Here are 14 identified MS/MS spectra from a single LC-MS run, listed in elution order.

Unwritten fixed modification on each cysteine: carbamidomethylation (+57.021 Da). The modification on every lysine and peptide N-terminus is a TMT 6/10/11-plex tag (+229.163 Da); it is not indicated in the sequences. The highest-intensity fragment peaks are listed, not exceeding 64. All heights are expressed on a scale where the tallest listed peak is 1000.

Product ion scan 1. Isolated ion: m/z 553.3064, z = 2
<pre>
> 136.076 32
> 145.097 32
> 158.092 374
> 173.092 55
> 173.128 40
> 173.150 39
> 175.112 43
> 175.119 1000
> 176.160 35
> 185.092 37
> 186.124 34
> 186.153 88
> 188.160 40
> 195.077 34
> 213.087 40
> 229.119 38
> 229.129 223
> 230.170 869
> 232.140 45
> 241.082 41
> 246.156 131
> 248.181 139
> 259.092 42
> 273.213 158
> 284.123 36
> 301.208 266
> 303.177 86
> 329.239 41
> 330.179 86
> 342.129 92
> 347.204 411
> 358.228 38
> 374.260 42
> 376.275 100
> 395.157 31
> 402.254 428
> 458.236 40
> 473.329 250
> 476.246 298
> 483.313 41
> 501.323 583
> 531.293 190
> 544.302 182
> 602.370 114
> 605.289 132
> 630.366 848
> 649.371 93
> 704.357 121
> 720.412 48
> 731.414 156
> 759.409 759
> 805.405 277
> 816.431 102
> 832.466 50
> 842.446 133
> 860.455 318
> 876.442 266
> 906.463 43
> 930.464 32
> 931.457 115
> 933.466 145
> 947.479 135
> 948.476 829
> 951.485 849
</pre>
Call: ATVEETAR, probability 99%
Chemical formula: C43[13C]4H81N12[15N]O17 | Explained intensity: 68% | Measured neutral mass: 1104.598 Da
Identified fragments: 145.097 -> int. TA-CO, 158.092 -> y1-NH3, 173.092 -> int. TA, 175.119 -> y1, 229.119 -> int. VE, 229.129 -> y2-NH3, 230.170 -> intact tag, 241.082 -> int. EE-H2O, 246.156 -> y2, 259.092 -> int. EE, 273.213 -> a1, 301.208 -> b1, 330.179 -> y3-NH3, 347.204 -> y3, 374.260 -> a2, 402.254 -> b2, 458.236 -> y4-H2O, 473.329 -> a3, 476.246 -> y4, 483.313 -> b3-H2O, 501.323 -> b3, 544.302 -> precursor-H2O++, 602.370 -> a4, 605.289 -> y5, 630.366 -> b4, 704.357 -> y6, 731.414 -> a5, 759.409 -> b5, 805.405 -> y7, 832.466 -> a6, 842.446 -> b6-H2O, 860.455 -> b6

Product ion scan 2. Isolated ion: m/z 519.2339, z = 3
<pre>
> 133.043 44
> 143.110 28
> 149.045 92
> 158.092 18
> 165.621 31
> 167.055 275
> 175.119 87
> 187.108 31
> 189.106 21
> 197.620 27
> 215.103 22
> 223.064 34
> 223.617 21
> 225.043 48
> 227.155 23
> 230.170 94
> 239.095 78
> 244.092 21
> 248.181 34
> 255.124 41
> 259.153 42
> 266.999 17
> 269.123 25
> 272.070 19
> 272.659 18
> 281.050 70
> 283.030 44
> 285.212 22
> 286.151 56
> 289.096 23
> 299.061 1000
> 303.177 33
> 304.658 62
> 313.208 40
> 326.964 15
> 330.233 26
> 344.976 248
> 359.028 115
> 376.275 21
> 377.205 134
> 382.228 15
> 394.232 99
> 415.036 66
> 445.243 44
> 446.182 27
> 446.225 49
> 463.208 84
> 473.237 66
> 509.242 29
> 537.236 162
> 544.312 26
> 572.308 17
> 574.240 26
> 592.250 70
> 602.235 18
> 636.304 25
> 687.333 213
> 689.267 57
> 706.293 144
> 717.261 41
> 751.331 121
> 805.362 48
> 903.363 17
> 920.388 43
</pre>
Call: M[Oxidation]CVDVNECQR, probability 99%
Chemical formula: C57[13C]4H103N18[15N]O22S3 | Explained intensity: 35% | Measured neutral mass: 1554.680 Da
Identified fragments: 133.043 -> imm(C(cam)), 158.092 -> y1-NH3, 175.119 -> y1, 230.170 -> intact tag, 286.151 -> y2-NH3, 303.177 -> y2, 377.205 -> b1, 446.182 -> y3-NH3, 463.208 -> y3, 473.237 -> b2-CH4SO, 509.242 -> a2, 537.236 -> b2, 572.308 -> b3-CH4SO, 574.240 -> y4-H2O, 592.250 -> y4, 636.304 -> b3, 687.333 -> b4-CH4SO, 689.267 -> y5-NH3, 706.293 -> y5, 751.331 -> b4, 805.362 -> y6, 903.363 -> y7-NH3, 920.388 -> y7

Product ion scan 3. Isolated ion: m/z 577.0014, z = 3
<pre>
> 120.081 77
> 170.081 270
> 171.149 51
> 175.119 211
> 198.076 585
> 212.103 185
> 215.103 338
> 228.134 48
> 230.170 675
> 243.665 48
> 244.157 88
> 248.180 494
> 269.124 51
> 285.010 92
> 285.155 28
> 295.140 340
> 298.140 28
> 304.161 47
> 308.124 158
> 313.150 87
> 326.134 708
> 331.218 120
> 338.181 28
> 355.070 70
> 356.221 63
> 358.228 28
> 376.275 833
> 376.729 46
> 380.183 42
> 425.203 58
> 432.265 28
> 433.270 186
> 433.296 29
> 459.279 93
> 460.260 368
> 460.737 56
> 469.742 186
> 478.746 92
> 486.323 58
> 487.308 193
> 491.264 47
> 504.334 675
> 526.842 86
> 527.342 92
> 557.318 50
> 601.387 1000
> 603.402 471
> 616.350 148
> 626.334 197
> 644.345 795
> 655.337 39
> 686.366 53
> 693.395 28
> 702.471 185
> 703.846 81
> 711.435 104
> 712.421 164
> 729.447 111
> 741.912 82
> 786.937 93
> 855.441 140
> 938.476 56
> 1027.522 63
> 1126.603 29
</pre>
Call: TEPSPNTAVVQK, probability 99%
Chemical formula: C70[13C]8H131N17[15N]2O24 | Explained intensity: 47% | Measured neutral mass: 1727.982 Da
Identified fragments: 230.170 -> intact tag, 244.157 -> y2-NH3++, 295.140 -> int. PNT-H2O, 313.150 -> int. PNT, 331.218 -> b1, 376.275 -> y1, 432.265 -> a2, 460.260 -> b2, 486.323 -> y2-H2O, 487.308 -> y2-NH3, 504.334 -> y2, 557.318 -> b3, 603.402 -> y3, 616.350 -> a4, 626.334 -> b4-H2O, 644.345 -> b4, 702.471 -> y4, 855.441 -> b6, 938.476 -> b7-H2O, 1027.522 -> b8, 1126.603 -> b9

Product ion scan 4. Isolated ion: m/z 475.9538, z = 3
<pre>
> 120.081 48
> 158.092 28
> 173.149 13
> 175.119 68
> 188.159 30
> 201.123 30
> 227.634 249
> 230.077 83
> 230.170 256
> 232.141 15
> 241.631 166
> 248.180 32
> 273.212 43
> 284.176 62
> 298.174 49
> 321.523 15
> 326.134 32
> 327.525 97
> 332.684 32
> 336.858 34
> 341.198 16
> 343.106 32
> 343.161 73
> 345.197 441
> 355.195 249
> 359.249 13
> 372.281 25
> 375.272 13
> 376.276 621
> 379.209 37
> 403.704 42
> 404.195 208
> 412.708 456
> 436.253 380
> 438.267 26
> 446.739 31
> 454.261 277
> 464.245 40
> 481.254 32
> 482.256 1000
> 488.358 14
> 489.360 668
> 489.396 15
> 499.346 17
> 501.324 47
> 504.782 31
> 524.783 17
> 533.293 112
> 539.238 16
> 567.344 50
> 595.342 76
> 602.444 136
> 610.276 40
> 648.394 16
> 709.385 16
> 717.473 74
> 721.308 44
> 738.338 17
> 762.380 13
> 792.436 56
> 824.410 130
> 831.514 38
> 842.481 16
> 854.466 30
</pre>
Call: DHINDIIK, probability 99%
Chemical formula: C58[13C]8H110N14[15N]2O18 | Explained intensity: 73% | Measured neutral mass: 1424.840 Da
Identified fragments: 230.077 -> int. ND, 230.170 -> intact tag, 241.631 -> b2++, 298.174 -> b3++, 343.161 -> int. IND, 345.197 -> b1, 355.195 -> b4++, 359.249 -> y1-NH3, 376.276 -> y1, 403.704 -> b5-H2O++, 404.195 -> b5-NH3++, 412.708 -> b5++, 454.261 -> a2, 464.245 -> b2-H2O, 482.256 -> b2, 489.360 -> y2, 567.344 -> a3, 595.342 -> b3, 602.444 -> y3, 709.385 -> b4, 717.473 -> y4, 824.410 -> b5, 831.514 -> y5
Probably co-isolated: RLWADHGVQACFGR, charge 4, m/z 476.25; its peaks: 175.119 -> y1, 232.141 -> y2, 379.209 -> y3, 539.238 -> y4, 610.276 -> y5, 738.338 -> y6

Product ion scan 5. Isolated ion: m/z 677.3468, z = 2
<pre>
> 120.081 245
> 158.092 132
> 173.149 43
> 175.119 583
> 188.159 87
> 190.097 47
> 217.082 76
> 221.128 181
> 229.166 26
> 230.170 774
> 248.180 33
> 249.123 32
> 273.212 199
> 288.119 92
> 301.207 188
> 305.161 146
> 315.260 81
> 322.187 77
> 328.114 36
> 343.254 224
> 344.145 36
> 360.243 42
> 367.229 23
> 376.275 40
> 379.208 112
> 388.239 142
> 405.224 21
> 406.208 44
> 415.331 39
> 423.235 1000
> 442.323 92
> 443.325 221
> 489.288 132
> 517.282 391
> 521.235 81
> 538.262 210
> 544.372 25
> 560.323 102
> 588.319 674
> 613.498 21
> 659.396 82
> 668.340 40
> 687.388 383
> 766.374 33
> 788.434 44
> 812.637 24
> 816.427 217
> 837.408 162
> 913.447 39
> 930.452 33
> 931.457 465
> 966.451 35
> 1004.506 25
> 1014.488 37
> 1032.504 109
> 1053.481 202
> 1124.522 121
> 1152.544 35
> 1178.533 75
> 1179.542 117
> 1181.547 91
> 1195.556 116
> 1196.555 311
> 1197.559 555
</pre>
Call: ASEAVEDTFR, probability 99%
Chemical formula: C55[13C]4H93N14[15N]O21 | Explained intensity: 74% | Measured neutral mass: 1352.679 Da
Identified fragments: 120.081 -> imm(F), 158.092 -> y1-NH3, 175.119 -> y1, 217.082 -> int. SE, 221.128 -> int. TF-CO, 230.170 -> intact tag, 249.123 -> int. TF, 273.212 -> a1, 288.119 -> int. SEA, 301.207 -> b1, 305.161 -> y2-NH3, 322.187 -> y2, 344.145 -> int. VED, 360.243 -> a2, 388.239 -> b2, 405.224 -> y3-H2O, 406.208 -> y3-NH3, 423.235 -> y3, 489.288 -> a3, 517.282 -> b3, 521.235 -> y4-NH3, 538.262 -> y4, 560.323 -> a4, 588.319 -> b4, 659.396 -> a5, 668.340 -> precursor-H2O++, 687.388 -> b5, 766.374 -> y6, 788.434 -> a6, 816.427 -> b6, 837.408 -> y7, 913.447 -> b7-H2O, 931.457 -> b7, 966.451 -> y8, 1004.506 -> a8, 1014.488 -> b8-H2O, 1032.504 -> b8, 1053.481 -> y9

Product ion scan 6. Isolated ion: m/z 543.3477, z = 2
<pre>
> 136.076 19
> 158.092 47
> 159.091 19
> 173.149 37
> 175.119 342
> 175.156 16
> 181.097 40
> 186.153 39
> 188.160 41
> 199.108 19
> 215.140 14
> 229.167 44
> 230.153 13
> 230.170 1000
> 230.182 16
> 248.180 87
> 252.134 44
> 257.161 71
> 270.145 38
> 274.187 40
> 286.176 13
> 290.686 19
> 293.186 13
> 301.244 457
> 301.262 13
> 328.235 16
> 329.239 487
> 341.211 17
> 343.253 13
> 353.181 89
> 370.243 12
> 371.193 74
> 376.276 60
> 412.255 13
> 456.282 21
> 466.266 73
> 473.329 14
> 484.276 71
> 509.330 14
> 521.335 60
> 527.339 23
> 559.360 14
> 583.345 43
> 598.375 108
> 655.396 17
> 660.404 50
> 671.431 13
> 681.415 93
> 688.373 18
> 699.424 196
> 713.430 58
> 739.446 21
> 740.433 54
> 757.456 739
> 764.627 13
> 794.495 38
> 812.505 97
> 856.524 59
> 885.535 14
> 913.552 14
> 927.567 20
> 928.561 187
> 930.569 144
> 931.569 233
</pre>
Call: VPTATLVR, probability 99%
Chemical formula: C46[13C]4H89N12[15N]O13 | Explained intensity: 74% | Measured neutral mass: 1084.681 Da
Identified fragments: 158.092 -> y1-NH3, 175.119 -> y1, 181.097 -> int. PT-H2O, 199.108 -> int. PT, 215.140 -> int. TL, 230.170 -> intact tag, 252.134 -> int. PTA-H2O, 257.161 -> y2-NH3, 270.145 -> int. PTA, 274.187 -> y2, 286.176 -> int. ATL, 301.244 -> a1, 329.239 -> b1, 370.243 -> y3-NH3, 371.193 -> int. PTAT, 484.276 -> int. PTATL, 509.330 -> b3-H2O, 527.339 -> b3, 559.360 -> y5, 583.345 -> int. PTATLV, 598.375 -> b4, 660.404 -> y6, 671.431 -> a5, 681.415 -> b5-H2O, 699.424 -> b5, 739.446 -> y7-H2O, 740.433 -> y7-NH3, 757.456 -> y7, 794.495 -> b6-H2O, 812.505 -> b6

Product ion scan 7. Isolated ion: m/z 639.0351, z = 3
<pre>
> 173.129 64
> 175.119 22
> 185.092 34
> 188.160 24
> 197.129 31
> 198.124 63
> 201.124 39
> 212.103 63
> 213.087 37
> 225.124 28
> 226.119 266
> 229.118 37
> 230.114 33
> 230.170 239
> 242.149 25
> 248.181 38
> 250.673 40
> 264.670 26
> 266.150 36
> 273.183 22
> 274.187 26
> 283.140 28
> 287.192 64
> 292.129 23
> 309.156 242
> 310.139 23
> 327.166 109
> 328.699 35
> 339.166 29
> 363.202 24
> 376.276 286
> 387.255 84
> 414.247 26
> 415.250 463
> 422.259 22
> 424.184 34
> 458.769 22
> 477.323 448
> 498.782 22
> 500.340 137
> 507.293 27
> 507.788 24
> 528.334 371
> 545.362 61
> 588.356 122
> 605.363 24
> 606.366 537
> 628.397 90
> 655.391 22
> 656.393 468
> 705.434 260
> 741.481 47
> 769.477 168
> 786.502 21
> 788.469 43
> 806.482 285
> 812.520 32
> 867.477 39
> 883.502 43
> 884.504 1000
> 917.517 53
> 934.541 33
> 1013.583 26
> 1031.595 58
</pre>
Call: GQIQLDPQTVETK, probability 99%
Chemical formula: C78[13C]8H145N19[15N]2O27 | Explained intensity: 89% | Measured neutral mass: 1914.083 Da
Identified fragments: 173.129 -> int. TV-CO, 185.092 -> int. DP-CO, 198.124 -> int. PQ-CO, 201.124 -> int. TV, 212.103 -> int. QT-H2O, 213.087 -> int. DP, 226.119 -> int. PQ, 229.118 -> int. LD, 230.114 -> int. QT, 230.170 -> intact tag, 242.149 -> int. QI, 287.192 -> b1, 309.156 -> int. PQT-H2O, 327.166 -> int. PQT, 376.276 -> y1, 387.255 -> a2, 415.250 -> b2, 458.769 -> y6-H2O++, 477.323 -> y2, 500.340 -> a3, 507.293 -> y7-H2O++, 507.788 -> y7-NH3++, 528.334 -> b3, 588.356 -> y3-H2O, 606.366 -> y3, 628.397 -> a4, 656.393 -> b4, 705.434 -> y4, 741.481 -> a5, 769.477 -> b5, 788.469 -> y5-H2O, 806.482 -> y5, 867.477 -> b6-NH3, 884.504 -> b6, 917.517 -> y6-NH3, 934.541 -> y6, 1013.583 -> y7-H2O, 1031.595 -> y7

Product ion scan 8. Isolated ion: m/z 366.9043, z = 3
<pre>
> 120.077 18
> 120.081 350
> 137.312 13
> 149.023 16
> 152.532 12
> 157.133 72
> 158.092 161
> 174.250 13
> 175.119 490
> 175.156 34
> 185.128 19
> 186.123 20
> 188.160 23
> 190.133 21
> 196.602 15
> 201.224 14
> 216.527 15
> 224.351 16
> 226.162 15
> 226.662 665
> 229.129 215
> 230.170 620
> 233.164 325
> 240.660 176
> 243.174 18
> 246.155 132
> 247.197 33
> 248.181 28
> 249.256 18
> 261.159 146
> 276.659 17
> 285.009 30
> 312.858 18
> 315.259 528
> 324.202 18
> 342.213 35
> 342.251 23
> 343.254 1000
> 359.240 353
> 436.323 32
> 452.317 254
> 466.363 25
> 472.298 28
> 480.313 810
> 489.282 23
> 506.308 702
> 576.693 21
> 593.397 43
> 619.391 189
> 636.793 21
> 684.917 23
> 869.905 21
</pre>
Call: LHLFLAR, probability 99%
Chemical formula: C50[13C]4H88N13[15N]O10 | Explained intensity: 84% | Measured neutral mass: 1097.691 Da
Identified fragments: 120.081 -> imm(F), 157.133 -> int. LA-CO, 158.092 -> y1-NH3, 175.119 -> y1, 185.128 -> int. LA, 229.129 -> y2-NH3, 230.170 -> intact tag, 233.164 -> int. LF-CO, 240.660 -> b2++, 246.155 -> y2, 261.159 -> int. LF, 315.259 -> a1, 342.213 -> y3-NH3, 343.254 -> b1, 359.240 -> y3, 452.317 -> a2, 480.313 -> b2, 489.282 -> y4-NH3, 506.308 -> y4, 593.397 -> b3, 619.391 -> y5

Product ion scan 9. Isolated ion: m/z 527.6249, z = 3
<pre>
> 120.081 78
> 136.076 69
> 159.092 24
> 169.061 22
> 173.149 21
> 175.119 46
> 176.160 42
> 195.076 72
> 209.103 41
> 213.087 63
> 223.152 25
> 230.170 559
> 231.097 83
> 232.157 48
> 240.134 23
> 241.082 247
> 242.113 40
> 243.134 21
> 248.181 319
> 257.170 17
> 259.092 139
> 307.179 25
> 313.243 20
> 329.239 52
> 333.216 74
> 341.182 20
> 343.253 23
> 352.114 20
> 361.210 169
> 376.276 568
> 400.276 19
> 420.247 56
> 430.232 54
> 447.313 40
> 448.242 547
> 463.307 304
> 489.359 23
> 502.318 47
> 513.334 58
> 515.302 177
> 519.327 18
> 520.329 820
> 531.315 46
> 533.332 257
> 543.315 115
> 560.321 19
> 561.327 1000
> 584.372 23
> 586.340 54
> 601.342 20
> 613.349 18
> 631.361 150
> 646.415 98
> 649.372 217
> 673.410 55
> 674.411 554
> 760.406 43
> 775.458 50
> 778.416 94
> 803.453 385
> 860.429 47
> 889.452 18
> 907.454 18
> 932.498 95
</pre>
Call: MSLIEEEGSK, probability 99%
Chemical formula: C62[13C]8H119N13[15N]2O23S | Explained intensity: 81% | Measured neutral mass: 1579.853 Da
Identified fragments: 223.152 -> y2-H2O++, 230.170 -> intact tag, 231.097 -> int. EE-CO, 232.157 -> y2++, 241.082 -> int. EE-H2O, 243.134 -> int. IE, 259.092 -> int. EE, 333.216 -> a1, 361.210 -> b1, 376.276 -> y1, 420.247 -> a2, 430.232 -> b2-H2O, 448.242 -> b2, 463.307 -> y2, 502.318 -> y3-H2O, 520.329 -> y3, 533.332 -> a3, 543.315 -> b3-H2O, 561.327 -> b3, 631.361 -> y4-H2O, 646.415 -> a4, 649.372 -> y4, 674.411 -> b4, 760.406 -> y5-H2O, 775.458 -> a5, 778.416 -> y5, 803.453 -> b5, 889.452 -> y6-H2O, 907.454 -> y6, 932.498 -> b6

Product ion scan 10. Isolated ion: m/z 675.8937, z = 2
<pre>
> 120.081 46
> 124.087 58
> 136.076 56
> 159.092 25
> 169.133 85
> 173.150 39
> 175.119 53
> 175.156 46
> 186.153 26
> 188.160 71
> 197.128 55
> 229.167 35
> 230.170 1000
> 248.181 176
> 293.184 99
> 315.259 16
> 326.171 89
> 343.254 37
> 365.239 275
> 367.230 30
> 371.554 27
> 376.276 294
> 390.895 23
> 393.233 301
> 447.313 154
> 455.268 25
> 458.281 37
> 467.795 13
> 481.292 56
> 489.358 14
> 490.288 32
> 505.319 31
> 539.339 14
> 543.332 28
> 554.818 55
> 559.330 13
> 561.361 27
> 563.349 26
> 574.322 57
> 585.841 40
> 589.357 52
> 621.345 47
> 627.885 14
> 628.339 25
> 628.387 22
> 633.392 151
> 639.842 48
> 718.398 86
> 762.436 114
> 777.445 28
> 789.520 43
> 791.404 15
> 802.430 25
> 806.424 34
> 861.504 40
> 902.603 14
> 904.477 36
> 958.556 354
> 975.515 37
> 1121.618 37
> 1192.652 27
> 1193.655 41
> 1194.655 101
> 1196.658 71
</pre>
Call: YPVEWAK, probability 99%
Chemical formula: C60[13C]8H101N11[15N]2O15 | Explained intensity: 65% | Measured neutral mass: 1349.773 Da
Identified fragments: 136.076 -> imm(Y), 159.092 -> imm(W), 169.133 -> int. PV-CO, 197.128 -> int. PV, 230.170 -> intact tag, 326.171 -> int. PVE, 365.239 -> a1, 376.276 -> y1, 393.233 -> b1, 447.313 -> y2, 490.288 -> b2, 561.361 -> a3, 589.357 -> b3, 633.392 -> y3, 718.398 -> b4, 762.436 -> y4, 861.504 -> y5, 904.477 -> b5, 958.556 -> y6, 975.515 -> b6

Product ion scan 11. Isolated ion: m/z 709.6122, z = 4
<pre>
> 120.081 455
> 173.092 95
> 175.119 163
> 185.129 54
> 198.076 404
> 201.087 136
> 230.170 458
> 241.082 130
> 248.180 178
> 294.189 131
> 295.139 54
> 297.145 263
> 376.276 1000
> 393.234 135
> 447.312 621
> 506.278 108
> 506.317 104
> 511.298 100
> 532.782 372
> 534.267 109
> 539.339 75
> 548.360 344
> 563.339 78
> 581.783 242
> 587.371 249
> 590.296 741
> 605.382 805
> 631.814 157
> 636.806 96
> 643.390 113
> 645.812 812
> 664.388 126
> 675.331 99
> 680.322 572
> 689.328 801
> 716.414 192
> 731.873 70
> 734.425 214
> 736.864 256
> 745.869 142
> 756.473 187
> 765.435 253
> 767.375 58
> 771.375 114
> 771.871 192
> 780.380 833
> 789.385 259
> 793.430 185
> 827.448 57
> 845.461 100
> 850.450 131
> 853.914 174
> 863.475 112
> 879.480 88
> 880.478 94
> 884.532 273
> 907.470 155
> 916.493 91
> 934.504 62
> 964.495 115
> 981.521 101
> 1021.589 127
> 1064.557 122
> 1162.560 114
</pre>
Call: YIGTEGGGM[Oxidation]DQSISFLAEEGTAK, probability 90%
Chemical formula: C117[13C]8H197N27[15N]2O43S | Explained intensity: 42% | Measured neutral mass: 2834.420 Da
Identified fragments: 120.081 -> imm(F), 230.170 -> intact tag, 294.189 -> y4-H2O++, 376.276 -> y1, 393.234 -> b1, 447.312 -> y2, 506.317 -> b2, 548.360 -> y3, 563.339 -> b3, 587.371 -> y4-H2O, 605.382 -> y4, 664.388 -> b4, 716.414 -> y5-H2O, 734.425 -> y5, 765.435 -> a5, 793.430 -> b5, 845.461 -> y6-H2O, 850.450 -> b6, 863.475 -> y6, 879.480 -> a7, 880.478 -> a7 M+1, 907.470 -> b7, 916.493 -> y7-H2O, 934.504 -> y7, 964.495 -> b8, 1162.560 -> b10-CH4SO

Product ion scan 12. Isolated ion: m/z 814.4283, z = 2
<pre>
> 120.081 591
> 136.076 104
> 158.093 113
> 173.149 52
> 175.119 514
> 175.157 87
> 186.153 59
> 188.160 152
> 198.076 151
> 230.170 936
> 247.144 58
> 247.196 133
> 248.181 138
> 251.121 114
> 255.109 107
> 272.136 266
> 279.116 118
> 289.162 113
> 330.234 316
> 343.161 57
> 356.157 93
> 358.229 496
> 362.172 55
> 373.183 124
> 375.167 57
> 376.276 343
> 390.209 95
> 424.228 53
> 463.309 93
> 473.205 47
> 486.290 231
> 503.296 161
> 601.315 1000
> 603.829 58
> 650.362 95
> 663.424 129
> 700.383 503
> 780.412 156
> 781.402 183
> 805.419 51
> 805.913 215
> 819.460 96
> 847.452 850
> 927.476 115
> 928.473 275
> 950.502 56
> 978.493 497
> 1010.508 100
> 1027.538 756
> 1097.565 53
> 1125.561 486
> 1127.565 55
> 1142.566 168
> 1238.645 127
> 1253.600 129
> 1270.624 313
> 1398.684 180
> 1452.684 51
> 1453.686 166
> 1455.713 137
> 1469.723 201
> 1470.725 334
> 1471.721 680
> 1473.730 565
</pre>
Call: QQDVFMFLTNR, probability 99%
Chemical formula: C70[13C]4H115N18[15N]O20S | Explained intensity: 70% | Measured neutral mass: 1626.842 Da
Identified fragments: 120.081 -> imm(F), 158.093 -> y1-NH3, 175.119 -> y1, 230.170 -> intact tag, 247.144 -> int. VF, 251.121 -> int. FM-CO, 272.136 -> y2-NH3, 279.116 -> int. FM, 289.162 -> y2, 330.234 -> a1, 343.161 -> int. QDV, 358.229 -> b1, 362.172 -> int. DVF, 373.183 -> y3-NH3, 390.209 -> y3, 486.290 -> b2, 503.296 -> y4, 601.315 -> b3, 650.362 -> y5, 700.383 -> b4, 781.402 -> y6, 805.419 -> precursor-H2O++, 805.913 -> precursor-NH3++, 819.460 -> a5, 847.452 -> b5, 928.473 -> y7, 950.502 -> a6, 978.493 -> b6, 1010.508 -> y8-NH3, 1027.538 -> y8, 1097.565 -> a7, 1125.561 -> b7, 1142.566 -> y9, 1238.645 -> b8, 1253.600 -> y10-NH3, 1270.624 -> y10

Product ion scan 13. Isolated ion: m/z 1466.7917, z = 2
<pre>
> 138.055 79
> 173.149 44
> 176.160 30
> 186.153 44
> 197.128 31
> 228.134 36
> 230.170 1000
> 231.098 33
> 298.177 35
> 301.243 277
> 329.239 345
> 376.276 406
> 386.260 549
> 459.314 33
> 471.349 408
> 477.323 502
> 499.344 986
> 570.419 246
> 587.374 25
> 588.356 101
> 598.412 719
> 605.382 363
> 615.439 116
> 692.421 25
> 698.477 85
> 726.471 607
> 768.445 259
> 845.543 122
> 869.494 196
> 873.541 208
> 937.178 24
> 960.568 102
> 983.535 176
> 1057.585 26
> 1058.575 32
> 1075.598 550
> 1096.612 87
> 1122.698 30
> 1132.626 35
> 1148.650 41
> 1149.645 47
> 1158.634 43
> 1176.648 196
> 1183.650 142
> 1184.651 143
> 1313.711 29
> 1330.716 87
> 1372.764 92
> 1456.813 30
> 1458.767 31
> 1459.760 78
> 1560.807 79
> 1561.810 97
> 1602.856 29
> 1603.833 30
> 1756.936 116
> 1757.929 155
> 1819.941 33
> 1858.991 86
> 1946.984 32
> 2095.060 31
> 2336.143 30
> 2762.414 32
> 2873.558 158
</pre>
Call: VGLVQFSDTPVTEFSLNTYQTK, probability 99%
Chemical formula: C128[13C]8H212N28[15N]2O41 | Explained intensity: 92% | Measured neutral mass: 2931.569 Da
Identified fragments: 197.128 -> int. PV, 228.134 -> int. VQ, 230.170 -> intact tag, 231.098 -> int. TE, 298.177 -> int. TPV, 301.243 -> a1, 329.239 -> b1, 376.276 -> y1, 386.260 -> b2, 459.314 -> y2-H2O, 471.349 -> a3, 477.323 -> y2, 499.344 -> b3, 570.419 -> a4, 587.374 -> y3-H2O, 588.356 -> y3-NH3, 598.412 -> b4, 605.382 -> y3, 698.477 -> a5, 726.471 -> b5, 768.445 -> y4, 845.543 -> a6, 869.494 -> y5, 873.541 -> b6, 960.568 -> b7, 983.535 -> y6, 1057.585 -> b8-H2O, 1058.575 -> b8-NH3, 1075.598 -> b8, 1096.612 -> y7, 1148.650 -> a9, 1149.645 -> a9 M+1, 1158.634 -> b9-H2O, 1176.648 -> b9, 1183.650 -> y8, 1184.651 -> y8 M+1, 1330.716 -> y9, 1372.764 -> b11, 1459.760 -> y10, 1560.807 -> y11, 1561.810 -> y11 M+1, 1602.856 -> b13, 1756.936 -> y13, 1757.929 -> y13 M+1, 1819.941 -> b15-NH3

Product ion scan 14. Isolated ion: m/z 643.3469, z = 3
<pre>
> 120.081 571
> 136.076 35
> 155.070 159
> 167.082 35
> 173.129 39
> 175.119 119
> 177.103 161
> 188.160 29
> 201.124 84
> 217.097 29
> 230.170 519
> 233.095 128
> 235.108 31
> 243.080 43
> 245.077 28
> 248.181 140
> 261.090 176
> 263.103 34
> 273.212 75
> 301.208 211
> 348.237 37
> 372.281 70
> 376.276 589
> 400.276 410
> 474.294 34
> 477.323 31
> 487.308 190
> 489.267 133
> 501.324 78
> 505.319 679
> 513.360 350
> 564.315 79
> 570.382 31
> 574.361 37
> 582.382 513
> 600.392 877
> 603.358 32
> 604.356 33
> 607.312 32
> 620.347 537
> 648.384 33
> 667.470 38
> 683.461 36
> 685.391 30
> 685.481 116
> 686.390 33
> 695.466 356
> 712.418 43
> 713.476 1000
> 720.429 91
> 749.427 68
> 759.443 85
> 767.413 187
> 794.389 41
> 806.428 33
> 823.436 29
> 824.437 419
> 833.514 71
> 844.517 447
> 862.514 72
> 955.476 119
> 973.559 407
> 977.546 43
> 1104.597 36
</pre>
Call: AVISLMEMGFDEK, probability 99%
Chemical formula: C80[13C]8H144N16[15N]2O25S2 | Explained intensity: 82% | Measured neutral mass: 1927.019 Da
Identified fragments: 120.081 -> imm(F), 173.129 -> int. IS-CO, 201.124 -> int. IS, 230.170 -> intact tag, 233.095 -> int. ME-CO, 235.108 -> int. FD-CO, 243.080 -> int. ME-H2O, 245.077 -> int. DE, 261.090 -> int. ME, 263.103 -> int. FD, 273.212 -> a1, 301.208 -> b1, 372.281 -> a2, 376.276 -> y1, 400.276 -> b2, 487.308 -> y2-H2O, 505.319 -> y2, 513.360 -> b3, 582.382 -> b4-H2O, 600.392 -> b4, 620.347 -> y3, 685.481 -> a5, 695.466 -> b5-H2O, 713.476 -> b5, 767.413 -> y4, 806.428 -> y5-H2O, 824.437 -> y5, 844.517 -> b6, 955.476 -> y6, 973.559 -> b7, 1104.597 -> b8

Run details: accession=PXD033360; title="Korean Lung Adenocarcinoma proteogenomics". The sample was obtained from Homo sapiens. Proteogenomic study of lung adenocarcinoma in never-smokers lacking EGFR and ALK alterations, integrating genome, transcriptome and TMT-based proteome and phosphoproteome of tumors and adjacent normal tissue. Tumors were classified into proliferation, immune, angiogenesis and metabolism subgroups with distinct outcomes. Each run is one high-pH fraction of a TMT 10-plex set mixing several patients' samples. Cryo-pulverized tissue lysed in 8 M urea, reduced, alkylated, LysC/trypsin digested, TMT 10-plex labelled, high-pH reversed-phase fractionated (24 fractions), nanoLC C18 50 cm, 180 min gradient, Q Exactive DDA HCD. Conditions of this sample: material: lung tissue; clinical group: never-smoker lung adenocarcinoma without EGFR or ALK alteration; extract: tryptic peptides, high-pH reversed-phase fraction, global proteome; fraction: 11. Proteolysis was carried out with trypsin. The peptide ions were fragmented by HCD; the mass spectrometer was Q Exactive.